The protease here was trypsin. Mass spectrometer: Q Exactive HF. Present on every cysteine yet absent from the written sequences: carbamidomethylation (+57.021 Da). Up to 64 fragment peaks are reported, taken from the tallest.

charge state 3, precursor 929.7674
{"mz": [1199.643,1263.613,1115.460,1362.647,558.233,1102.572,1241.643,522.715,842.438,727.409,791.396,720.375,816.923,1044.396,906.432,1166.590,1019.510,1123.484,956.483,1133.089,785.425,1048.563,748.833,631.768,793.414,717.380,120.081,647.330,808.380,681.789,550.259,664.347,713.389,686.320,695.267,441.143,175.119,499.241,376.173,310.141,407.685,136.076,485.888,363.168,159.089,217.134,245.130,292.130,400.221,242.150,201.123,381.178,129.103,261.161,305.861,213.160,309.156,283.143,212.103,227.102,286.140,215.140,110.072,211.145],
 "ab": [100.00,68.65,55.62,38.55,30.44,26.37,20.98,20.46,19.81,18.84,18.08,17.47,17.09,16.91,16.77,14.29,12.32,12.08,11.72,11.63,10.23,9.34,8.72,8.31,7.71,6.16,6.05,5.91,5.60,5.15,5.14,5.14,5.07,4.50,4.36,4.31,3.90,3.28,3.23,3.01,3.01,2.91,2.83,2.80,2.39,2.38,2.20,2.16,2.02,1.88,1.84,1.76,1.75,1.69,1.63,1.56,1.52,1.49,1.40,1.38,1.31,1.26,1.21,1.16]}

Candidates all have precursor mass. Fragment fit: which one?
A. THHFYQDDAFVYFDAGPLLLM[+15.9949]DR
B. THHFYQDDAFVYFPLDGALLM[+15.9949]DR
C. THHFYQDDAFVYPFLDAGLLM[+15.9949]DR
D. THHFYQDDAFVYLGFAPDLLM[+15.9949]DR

C: THHFYQDDAFVYPFLDAGLLM[+15.9949]DR. Per candidate, the matched b and y ions number 8 for A, 11 for B, 13 for C and 8 for D.

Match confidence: confident
Explained peaks: 175.119 y1 +R, 550.259 y4 +LM[+15.9949]D, 720.375 y6 +GL, 791.396 y7 +A, 906.432 y8 +D, 1019.510 y9 +L, 1166.590 y10 +F, 376.173 b3 +THH, 407.685 b6++ +FYQ, 522.715 b8++ +DD, 1115.460 b9 +A, 558.233 b9++, 631.768 b10++ +F, 727.409 y7-CH4SO, 842.438 y8-CH4SO, 1199.643 y11-CH4SO, 242.150 internal AGL, 110.072 imm H, 120.081 imm F, 136.076 imm Y